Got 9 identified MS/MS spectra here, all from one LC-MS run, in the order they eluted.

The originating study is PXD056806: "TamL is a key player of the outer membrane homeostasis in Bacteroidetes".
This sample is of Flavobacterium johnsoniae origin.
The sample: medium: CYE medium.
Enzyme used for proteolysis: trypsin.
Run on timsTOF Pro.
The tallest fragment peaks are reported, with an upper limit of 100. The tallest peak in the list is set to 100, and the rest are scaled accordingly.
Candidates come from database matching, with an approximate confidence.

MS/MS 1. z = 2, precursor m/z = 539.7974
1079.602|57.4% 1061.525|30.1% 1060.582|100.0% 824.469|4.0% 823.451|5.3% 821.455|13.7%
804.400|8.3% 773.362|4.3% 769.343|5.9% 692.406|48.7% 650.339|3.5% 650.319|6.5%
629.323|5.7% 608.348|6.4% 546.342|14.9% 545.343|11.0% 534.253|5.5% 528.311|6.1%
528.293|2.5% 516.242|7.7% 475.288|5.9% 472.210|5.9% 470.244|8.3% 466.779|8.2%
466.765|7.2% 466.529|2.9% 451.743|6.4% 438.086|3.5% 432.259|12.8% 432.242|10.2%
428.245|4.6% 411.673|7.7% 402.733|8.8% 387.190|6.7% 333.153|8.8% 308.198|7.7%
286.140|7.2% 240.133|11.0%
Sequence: EKEFIKER
Confidence: firm
Peak annotations:
692.406  y_5
821.455  y_6
432.259  y_3
240.133  b_2-H2O
545.343  y_4
516.242  b_4-H2O
466.765  y_7-NH3++
387.190  b_3
528.311  y_4-NH3
629.323  b_5-H2O
534.253  b_4

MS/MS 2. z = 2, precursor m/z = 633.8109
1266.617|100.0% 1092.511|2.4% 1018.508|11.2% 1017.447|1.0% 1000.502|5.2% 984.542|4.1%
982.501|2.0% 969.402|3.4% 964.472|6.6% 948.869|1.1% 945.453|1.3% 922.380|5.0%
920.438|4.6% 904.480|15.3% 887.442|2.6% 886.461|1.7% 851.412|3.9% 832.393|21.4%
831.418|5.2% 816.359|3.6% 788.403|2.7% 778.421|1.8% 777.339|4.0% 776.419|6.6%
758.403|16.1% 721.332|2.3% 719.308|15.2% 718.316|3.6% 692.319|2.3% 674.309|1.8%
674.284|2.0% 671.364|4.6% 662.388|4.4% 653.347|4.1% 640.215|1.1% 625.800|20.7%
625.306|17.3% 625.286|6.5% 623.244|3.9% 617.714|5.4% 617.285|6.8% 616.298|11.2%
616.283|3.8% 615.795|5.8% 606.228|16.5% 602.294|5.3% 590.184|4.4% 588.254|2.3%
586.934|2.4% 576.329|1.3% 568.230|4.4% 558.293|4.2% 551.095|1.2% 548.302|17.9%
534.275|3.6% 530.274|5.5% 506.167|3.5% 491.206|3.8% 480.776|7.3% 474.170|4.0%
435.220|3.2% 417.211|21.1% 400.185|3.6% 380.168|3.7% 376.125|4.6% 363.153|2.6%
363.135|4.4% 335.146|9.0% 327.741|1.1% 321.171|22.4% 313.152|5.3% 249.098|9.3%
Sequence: (-17.03)-QHNQDLINSSK
Confidence: firm
Peak annotations:
321.171  y_3
832.393  b_7
417.211  y_4-H2O
548.302  y_5
606.228  b_5
758.403  y_7-H2O
904.480  y_8
719.308  b_6
1018.508  y_9
249.098  b_2
335.146  a_3
776.419  y_7
625.286  precursor-NH3++
1000.502  y_9-H2O
363.135  b_3
474.170  b_4-NH3
491.206  b_4
380.168  internal HNQ
435.220  y_4
887.442  y_8-NH3
886.461  y_8-H2O

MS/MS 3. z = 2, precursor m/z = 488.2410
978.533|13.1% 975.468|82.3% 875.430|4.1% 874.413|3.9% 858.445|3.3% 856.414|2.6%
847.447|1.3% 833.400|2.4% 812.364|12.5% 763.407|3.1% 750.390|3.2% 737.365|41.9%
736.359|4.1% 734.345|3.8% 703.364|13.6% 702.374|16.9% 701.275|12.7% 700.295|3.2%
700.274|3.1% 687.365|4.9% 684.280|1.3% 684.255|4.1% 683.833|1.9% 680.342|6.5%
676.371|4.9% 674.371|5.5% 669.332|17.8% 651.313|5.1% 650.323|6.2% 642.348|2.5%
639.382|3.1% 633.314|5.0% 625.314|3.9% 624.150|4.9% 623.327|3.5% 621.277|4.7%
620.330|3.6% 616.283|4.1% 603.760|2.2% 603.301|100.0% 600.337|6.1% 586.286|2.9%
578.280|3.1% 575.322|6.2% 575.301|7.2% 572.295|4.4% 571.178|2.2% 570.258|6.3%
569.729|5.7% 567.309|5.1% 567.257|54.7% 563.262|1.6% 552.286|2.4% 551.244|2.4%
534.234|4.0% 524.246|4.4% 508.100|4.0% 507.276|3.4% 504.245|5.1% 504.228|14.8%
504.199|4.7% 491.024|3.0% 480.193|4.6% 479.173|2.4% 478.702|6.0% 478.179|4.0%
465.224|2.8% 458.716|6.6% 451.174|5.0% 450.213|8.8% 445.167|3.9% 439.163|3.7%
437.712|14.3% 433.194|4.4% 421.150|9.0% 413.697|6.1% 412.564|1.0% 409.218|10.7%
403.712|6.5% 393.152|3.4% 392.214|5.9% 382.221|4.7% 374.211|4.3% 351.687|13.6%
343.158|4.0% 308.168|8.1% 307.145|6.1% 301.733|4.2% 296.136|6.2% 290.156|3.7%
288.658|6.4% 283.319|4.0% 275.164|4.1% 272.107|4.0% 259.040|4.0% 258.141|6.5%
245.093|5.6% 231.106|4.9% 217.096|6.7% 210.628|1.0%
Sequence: THGLPYC(+57.02)K
Confidence: firm
Source protein: Glycosyltransferase involved in cell wall bisynthesis (SAMN05444388_105266, A0A1M5P7M4)
Peak annotations:
975.468  precursor
567.257  y_4
737.365  y_6
669.332  b_6
437.712  y_7++
409.218  b_4
421.150  internal PYC(+57.02)
680.342  y_5
296.136  b_3
307.145  y_2
651.313  b_6-H2O
534.234  internal LPYC(+57.02)
874.413  y_7

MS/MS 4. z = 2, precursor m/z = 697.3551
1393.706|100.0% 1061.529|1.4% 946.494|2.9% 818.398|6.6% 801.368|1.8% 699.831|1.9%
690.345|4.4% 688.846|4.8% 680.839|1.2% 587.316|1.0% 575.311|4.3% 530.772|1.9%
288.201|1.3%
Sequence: YGLNKQDGTELR
Confidence: firm
Source protein: DUF3078 domain-containing protein (BKM63_08610, A0A1J7BW74)
Peak annotations:
1393.706  precursor
818.398  y_7
688.846  precursor-NH3++
690.345  y_6
575.311  y_5
946.494  y_8
530.772  y_9++
801.368  y_7-NH3
288.201  y_2
587.316  y_10++

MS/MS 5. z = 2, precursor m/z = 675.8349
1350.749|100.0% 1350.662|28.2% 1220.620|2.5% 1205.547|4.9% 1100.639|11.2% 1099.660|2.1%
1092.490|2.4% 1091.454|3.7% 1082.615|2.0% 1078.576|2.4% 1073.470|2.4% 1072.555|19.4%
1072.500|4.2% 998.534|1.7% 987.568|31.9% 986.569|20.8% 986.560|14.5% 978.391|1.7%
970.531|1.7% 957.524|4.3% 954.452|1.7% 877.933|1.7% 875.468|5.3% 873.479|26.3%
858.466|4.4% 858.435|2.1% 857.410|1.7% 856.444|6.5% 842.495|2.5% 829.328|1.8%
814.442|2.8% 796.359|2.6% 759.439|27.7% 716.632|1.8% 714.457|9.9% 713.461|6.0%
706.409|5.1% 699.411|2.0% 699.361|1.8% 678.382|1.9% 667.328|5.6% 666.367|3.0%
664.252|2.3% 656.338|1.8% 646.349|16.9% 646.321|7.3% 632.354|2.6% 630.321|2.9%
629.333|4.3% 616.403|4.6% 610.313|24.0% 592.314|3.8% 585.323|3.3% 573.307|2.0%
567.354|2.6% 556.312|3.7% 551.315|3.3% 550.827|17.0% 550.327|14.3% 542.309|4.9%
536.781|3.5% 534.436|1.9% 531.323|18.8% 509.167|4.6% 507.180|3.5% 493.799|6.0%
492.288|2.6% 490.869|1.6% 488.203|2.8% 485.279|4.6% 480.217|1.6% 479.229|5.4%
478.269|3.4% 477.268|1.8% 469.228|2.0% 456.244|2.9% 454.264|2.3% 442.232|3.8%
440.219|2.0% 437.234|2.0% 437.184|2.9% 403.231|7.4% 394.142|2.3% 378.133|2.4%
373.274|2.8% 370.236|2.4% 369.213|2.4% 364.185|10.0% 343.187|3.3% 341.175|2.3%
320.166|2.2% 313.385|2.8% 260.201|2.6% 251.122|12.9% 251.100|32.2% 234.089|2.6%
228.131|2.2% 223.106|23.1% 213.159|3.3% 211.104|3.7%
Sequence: MFDDEPDKILK
Confidence: good
Source protein: Carbohydrate family 9 binding domain-like (SAMN05444388_101140, A0A1M5FWE4)
Peak annotations:
1350.662  precursor
610.313  y_10++
1072.555  y_9
251.122  a_2
713.461  y_6
667.328  precursor-NH3++
509.167  b_4
616.403  y_5
957.524  y_8
1091.454  b_9
536.781  y_9++
373.274  y_3
260.201  y_2
842.495  y_7
1073.470  b_9-H2O
394.142  b_3
978.391  b_8
Apparently also in the isolation window: SYIINIDKVER/2 at m/z 675.37, with b_2 251.100, b_3 364.185, y_3 403.231, b_4 477.268, y_4 531.323, y_5 646.349, y_6 759.439, y_7 873.479, y_8 986.560

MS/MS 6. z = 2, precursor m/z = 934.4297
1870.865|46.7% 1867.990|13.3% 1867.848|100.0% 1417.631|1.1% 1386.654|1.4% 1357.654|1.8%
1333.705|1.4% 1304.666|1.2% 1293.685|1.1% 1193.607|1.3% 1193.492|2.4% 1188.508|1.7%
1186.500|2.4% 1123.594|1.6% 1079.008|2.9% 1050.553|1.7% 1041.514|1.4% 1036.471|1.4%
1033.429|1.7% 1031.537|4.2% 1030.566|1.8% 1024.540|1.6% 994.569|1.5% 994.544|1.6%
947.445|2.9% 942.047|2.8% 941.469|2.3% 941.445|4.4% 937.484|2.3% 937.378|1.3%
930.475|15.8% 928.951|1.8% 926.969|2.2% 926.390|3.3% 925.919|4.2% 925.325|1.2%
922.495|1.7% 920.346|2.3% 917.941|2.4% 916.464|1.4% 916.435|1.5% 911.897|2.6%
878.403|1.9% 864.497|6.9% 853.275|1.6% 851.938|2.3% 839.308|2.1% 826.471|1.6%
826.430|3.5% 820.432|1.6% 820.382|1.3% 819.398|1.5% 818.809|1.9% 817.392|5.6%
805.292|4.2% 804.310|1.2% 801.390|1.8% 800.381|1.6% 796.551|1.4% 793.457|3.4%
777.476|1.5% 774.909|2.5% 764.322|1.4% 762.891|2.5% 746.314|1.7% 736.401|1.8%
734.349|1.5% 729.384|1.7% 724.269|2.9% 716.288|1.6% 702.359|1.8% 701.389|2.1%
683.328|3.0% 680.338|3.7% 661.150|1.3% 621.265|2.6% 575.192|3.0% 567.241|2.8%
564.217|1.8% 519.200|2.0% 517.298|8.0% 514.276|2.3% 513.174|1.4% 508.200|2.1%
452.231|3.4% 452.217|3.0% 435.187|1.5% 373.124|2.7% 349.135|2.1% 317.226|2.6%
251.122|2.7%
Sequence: DSEDQTYVLHLDYNR
Confidence: good
Source protein: HNH endonuclease (SAMN05444388_102204, A0A1M5IQ62)
Peak annotations:
1867.848  precursor
930.475  y_7
817.392  y_6
925.919  precursor-NH3++
680.338  y_5
452.231  y_3
575.192  b_5
567.241  y_4
920.346  b_8-H2O
839.308  b_7
702.359  y_11-H2O++
1033.429  b_9-H2O
1188.508  b_10
800.381  y_6-NH3

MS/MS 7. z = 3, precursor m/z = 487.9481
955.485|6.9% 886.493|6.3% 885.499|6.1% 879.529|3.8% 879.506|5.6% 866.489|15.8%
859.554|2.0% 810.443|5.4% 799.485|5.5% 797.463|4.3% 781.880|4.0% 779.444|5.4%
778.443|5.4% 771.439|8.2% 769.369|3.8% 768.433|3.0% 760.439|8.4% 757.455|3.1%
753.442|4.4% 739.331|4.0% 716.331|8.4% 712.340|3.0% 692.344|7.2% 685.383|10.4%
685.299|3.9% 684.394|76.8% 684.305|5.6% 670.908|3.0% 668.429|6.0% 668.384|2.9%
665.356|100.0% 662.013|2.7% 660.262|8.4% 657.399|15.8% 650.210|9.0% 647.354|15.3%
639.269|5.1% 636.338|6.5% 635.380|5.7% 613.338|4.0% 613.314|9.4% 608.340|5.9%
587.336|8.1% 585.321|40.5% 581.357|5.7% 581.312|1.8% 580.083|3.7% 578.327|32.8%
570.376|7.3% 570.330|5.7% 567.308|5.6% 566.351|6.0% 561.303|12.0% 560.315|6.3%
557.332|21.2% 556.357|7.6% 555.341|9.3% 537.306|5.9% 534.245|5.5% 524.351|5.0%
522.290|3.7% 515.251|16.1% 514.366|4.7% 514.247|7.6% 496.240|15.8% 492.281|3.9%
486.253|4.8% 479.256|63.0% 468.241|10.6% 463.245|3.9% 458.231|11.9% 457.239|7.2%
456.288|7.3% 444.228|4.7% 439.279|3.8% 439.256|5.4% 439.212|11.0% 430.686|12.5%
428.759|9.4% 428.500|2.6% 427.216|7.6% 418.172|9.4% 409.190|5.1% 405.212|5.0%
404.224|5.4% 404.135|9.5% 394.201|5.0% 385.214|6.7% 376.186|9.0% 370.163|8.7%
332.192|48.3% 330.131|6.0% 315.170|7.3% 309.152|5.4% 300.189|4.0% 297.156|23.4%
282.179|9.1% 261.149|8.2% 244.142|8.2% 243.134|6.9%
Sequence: VKEVEVLSVFANK
Confidence: firm
Source protein: Phosphate acetyltransferase (SAMN05444388_10446, A0A1M5M4L0)
Peak annotations:
665.356  y_6
684.394  b_6
479.256  y_4
332.192  y_3
585.321  b_5
578.327  y_5
866.489  b_8-H2O
647.354  y_6-H2O
561.303  y_5-NH3
282.179  internal VLS-H2O
760.439  y_7-H2O
315.170  y_3-NH3
456.288  b_4
567.308  b_5-H2O
439.256  y_8++
778.443  y_7
779.444  y_7 M+1
405.212  internal SVFA
486.253  internal KEVE
797.463  b_7
300.189  internal VLS

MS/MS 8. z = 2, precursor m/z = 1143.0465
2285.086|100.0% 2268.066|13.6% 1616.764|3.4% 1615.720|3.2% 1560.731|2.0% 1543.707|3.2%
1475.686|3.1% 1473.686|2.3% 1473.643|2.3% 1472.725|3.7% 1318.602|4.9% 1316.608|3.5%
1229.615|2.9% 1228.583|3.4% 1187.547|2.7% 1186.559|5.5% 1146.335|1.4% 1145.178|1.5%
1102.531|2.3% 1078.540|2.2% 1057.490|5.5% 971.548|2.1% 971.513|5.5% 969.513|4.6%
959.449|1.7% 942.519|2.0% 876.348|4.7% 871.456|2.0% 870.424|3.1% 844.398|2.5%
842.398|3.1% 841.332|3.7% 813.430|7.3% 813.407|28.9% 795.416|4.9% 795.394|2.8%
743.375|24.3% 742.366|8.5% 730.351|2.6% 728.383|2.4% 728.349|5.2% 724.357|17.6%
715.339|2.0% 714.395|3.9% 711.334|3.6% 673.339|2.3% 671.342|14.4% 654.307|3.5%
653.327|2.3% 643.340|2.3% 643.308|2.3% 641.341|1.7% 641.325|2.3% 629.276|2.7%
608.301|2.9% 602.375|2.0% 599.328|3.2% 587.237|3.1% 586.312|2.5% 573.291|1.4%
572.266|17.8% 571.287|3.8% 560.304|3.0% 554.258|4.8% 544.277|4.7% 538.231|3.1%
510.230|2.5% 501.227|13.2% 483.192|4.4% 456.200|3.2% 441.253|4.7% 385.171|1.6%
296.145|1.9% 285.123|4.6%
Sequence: TQAEAAVAAGVMQTNDQSAFFK
Confidence: firm
Source protein: RagB/SusD domain protein (Fjoh_2044, A5FI96)
Peak annotations:
2285.086  precursor
813.407  b_9
572.266  b_6
724.357  b_8-H2O
671.342  b_7
501.227  b_5
742.366  b_8
1057.490  y_9
554.258  b_6-H2O
441.253  y_3
969.513  b_11
654.307  b_7-NH3
1316.608  y_11
1228.583  b_13
599.328  y_5
1543.707  y_14
870.424  b_10
842.398  y_7
795.394  b_9-H2O
643.340  a_7
653.327  b_7-H2O

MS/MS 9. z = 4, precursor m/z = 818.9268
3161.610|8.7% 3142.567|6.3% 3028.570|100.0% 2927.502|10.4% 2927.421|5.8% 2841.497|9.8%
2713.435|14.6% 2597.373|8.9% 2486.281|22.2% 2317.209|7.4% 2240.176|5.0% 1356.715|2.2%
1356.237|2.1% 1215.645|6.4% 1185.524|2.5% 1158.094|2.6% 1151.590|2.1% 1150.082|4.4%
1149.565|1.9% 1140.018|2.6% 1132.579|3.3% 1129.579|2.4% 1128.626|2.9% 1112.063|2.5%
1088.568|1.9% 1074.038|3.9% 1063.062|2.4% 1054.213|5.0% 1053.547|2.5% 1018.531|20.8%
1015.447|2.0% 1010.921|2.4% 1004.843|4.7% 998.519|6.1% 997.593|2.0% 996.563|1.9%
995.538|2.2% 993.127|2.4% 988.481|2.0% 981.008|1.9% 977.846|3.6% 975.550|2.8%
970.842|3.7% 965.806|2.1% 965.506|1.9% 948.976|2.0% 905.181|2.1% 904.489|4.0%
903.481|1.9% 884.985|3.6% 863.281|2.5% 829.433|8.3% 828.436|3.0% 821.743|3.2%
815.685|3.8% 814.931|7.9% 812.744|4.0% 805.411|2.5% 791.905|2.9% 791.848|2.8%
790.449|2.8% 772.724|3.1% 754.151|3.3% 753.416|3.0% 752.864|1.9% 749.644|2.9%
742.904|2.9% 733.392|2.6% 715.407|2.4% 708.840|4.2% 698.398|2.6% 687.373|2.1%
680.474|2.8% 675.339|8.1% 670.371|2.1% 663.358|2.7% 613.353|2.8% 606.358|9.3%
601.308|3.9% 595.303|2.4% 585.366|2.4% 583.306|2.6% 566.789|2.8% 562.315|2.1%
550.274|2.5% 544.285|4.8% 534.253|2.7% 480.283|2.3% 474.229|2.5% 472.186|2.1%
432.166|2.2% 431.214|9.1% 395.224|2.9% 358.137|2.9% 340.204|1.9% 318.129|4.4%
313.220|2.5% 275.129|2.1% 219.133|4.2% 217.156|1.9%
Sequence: IMTSELLGLGLLDKADVQNENPEWPAYKK
Confidence: good
Source protein: Xaa-Pro aminopeptidase (SAMN05444388_109128, A0A1M5S5B0)
Peak annotations:
3028.570  y_27
1018.531  y_8
2927.502  y_26
606.358  y_5
431.214  internal TSEL
675.339  b_6
3142.567  y_28-NH3
2240.176  y_19-H2O
318.129  internal TSE
904.489  y_24+++
1132.579  y_9
1128.626  b_11
358.137  internal NEN
566.789  y_9++
1158.094  y_20++
1129.579  y_19++
1356.237  y_24++
903.481  y_7-H2O
1149.565  y_20-NH3++